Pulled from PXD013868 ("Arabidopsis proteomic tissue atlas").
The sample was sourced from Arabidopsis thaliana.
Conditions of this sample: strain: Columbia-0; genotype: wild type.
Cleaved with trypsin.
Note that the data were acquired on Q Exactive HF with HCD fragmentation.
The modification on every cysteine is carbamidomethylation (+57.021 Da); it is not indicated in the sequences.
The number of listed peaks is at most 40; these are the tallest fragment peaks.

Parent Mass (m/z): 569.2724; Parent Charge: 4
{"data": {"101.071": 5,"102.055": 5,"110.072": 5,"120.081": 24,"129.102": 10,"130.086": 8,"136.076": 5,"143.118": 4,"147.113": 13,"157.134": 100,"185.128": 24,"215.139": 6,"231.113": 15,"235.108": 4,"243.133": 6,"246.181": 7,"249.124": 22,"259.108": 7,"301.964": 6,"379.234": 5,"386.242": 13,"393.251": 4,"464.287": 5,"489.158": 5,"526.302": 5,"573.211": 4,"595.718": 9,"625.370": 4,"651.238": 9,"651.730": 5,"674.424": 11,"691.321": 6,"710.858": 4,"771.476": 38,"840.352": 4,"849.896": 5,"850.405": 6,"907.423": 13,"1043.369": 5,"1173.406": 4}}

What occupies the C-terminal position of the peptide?
K (lysine).

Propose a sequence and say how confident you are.
AIEFDDYCHSHQPPIAFVK
P(correct): 0.99

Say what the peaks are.
101.071 = immonium Q; 102.055 = immonium E; 110.072 = immonium H; 120.081 = immonium F; 129.102 = y1-18; 130.086 = y1-17; 136.076 = immonium Y; 147.113 = y1; 157.134 = a2; 185.128 = b2; 215.139 = int(IE-28); 243.133 = int(IE); 246.181 = y2; 379.234 = int(PPIA); 386.242 = y7^2+; 393.251 = y3; 464.287 = y4; 526.302 = int(PPIAF); 625.370 = int(PPIAFV); 674.424 = y6; 710.858 = y12^2+; 771.476 = y7; 840.352 = b14-18^2+; 907.423 = y15^2+

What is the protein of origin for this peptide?
Ubiquitin-activating enzyme E1 1 (UBA1, P93028), residues 195 to 213; it is shared, with other genes numbering 2.

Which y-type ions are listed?
y1, y2, y3, y4, y6, y7, y12 and y15.

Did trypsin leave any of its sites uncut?
No.

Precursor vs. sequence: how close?
That is an error of +1.3 ppm, since the calculated m/z is 569.2717.